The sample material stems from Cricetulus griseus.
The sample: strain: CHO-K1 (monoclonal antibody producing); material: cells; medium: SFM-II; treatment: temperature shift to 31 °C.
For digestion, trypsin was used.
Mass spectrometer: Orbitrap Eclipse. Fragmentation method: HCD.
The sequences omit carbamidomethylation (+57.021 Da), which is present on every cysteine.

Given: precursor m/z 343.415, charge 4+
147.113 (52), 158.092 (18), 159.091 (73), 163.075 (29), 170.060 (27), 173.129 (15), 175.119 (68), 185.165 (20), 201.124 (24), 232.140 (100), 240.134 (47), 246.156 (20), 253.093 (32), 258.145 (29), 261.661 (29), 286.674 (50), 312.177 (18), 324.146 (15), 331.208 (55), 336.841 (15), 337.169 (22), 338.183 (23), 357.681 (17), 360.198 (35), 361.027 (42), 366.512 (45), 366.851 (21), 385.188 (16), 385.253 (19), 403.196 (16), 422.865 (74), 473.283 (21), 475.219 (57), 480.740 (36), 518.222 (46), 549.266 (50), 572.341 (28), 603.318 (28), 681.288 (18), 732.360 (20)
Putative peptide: SWHDIEKDNAR
ID confidence: 99%
Close rivals: nothing close
Modifications: none; Share of listed intensity explained: 34%; Bond coverage: 8 of 10; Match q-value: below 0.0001; Precursor neutral mass: 1369.631 Da
Labelled peaks: 158.09: y1-NH3, 159.09: imm. W, 175.12: y1, 246.16: y2, 357.68: y6-H2O++, 360.20: y3, 366.51: y9+++, 475.22: y4, 480.74: y8++, 549.27: y9++, 603.32: y5, 732.36: y6